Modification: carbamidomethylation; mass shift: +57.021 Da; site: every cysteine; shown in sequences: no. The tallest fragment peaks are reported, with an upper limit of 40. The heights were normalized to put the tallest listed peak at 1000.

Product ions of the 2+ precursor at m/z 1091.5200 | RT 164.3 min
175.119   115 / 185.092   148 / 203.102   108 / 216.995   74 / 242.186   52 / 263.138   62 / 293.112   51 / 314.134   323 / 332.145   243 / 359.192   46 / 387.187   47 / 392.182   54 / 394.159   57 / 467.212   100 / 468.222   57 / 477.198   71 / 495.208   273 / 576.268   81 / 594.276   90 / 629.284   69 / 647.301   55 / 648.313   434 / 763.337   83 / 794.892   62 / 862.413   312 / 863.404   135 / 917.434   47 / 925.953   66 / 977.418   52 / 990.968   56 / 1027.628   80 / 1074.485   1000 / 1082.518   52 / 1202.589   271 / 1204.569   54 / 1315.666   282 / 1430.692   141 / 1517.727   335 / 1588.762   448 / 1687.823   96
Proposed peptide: TTEYVASDLKPDVDYYFR
ID confidence: confident, 99%
Could also be: none
Monoisotopic mass: 2181.0266 Da
Backbone bonds with an ion: 13 of 17
Species: Danio rerio
Measured neutral mass: 2181.025 Da
Fragment ions: [(175.119, "y1"), (185.092, "b2-H2O"), (203.102, "b2"), (242.186, "LK internal"), (263.138, "YV internal"), (293.112, "EY internal"), (314.134, "b3-H2O"), (332.145, "b3"), (387.187, "ASDL internal"), (392.182, "EYV internal"), (394.159, "TEY internal"), (467.212, "a4"), (468.222, "y3-NH3"), (477.198, "b4-H2O"), (495.208, "b4"), (576.268, "b5-H2O"), (594.276, "b5"), (647.301, "b6-H2O"), (648.313, "y4"), (763.337, "y5"), (794.892, "y13^2"), (862.413, "y6"), (917.434, "y15-NH3^2"), (925.953, "y15^2"), (1074.485, "y8"), (1082.518, "parent-H2O^2"), (1202.589, "y9"), (1315.666, "y10"), (1430.692, "y11"), (1517.727, "y12"), (1588.762, "y13"), (1687.823, "y14")]

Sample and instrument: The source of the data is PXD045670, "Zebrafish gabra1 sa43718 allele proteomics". Species of origin: Danio rerio. For digestion, trypsin was used. Instrument of acquisition: Q Exactive.